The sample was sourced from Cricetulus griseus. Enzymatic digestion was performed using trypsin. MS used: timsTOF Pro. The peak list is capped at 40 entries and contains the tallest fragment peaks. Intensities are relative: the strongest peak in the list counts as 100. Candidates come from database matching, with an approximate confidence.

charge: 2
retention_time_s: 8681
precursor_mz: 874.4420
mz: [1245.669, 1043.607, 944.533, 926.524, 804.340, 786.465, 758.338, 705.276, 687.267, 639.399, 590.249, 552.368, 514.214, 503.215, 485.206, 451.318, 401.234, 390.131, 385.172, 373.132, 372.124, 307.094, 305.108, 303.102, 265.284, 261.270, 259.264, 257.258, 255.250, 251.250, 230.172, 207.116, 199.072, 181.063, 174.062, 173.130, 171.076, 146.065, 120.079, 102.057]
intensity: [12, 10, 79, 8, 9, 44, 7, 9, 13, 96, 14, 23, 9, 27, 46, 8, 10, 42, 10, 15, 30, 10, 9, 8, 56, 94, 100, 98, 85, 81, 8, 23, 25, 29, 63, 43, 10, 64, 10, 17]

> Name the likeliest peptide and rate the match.
[+42.0106]-MESLSDVASFSTK[+304.2071]
Match probability: 99%

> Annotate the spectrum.
y1 451.318, y2 552.368, y3 639.399, y4 786.465, y6 944.533, y7 1043.607, y9 1245.669, b2 303.102, b3 390.131, b4 503.215, b5 590.249, b6 705.276, b7 804.340, y6-H2O 926.524, b3-H2O 372.124, b4-H2O 485.206, b6-H2O 687.267, a1 146.065, immonium F 120.079